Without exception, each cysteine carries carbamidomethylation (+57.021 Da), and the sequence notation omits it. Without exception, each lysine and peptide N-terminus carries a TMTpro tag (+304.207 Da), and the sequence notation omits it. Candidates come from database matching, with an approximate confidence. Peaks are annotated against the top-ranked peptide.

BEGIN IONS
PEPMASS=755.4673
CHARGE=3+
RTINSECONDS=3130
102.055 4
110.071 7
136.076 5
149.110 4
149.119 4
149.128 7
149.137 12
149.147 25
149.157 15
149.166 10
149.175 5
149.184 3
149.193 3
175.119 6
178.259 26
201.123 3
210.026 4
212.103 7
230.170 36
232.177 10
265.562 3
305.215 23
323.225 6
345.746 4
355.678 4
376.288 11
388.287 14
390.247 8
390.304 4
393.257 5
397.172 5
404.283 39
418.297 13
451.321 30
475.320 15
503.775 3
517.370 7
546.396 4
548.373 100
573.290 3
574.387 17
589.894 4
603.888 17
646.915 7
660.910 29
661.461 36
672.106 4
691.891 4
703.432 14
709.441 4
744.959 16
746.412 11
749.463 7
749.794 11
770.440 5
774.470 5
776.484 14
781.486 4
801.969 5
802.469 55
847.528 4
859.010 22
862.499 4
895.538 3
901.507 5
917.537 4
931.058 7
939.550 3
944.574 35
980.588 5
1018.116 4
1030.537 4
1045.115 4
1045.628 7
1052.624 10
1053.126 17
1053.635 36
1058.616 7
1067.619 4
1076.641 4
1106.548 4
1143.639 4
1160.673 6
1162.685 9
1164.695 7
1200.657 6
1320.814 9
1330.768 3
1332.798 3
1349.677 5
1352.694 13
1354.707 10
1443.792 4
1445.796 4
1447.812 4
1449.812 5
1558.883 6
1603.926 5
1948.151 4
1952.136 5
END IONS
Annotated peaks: 102.055 is E immonium | 212.103 is internal-NP | 305.215 is cleaved tag | 376.288 is a(1) | 404.283 is b(1) | 451.321 is y(1) | 475.320 is b(2) | 546.396 is a(3) | 548.373 is y(2) | 574.387 is b(3) | 603.888 is b(6)++ | 660.910 is b(7)++ | 661.461 is y(3) | 703.432 is b(4) | 709.441 is b(8)++ | 744.959 is b(9)++ | 749.463 is p-H2O+++ | 749.794 is p-NH3+++ | 774.470 is b(5) | 776.484 is y(4) | 781.486 is y(9)++ | 802.469 is b(10)++ | 847.528 is y(5) | 859.010 is b(11)++ | 895.538 is y(11)++ | 931.058 is y(12)++ | 944.574 is y(6) | 1058.616 is y(7) | 1320.814 is b(7) | 1603.926 is b(10)
First choice: VAVEAKNPADLPK
Probability: 99%
Other contenders: none
Precursor error: +3.5 ppm | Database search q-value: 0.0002 | Species: Mus musculus | Observed mass: 2263.380 Da | Residues the ladder does not order: none

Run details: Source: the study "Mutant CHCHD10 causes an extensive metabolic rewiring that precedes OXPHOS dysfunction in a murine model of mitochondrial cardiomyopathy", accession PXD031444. The sample was taken from Mus musculus. The sample: material: heart. Peptides were generated by digestion with trypsin. Which instrument and fragmentation? Orbitrap Fusion Lumos and HCD.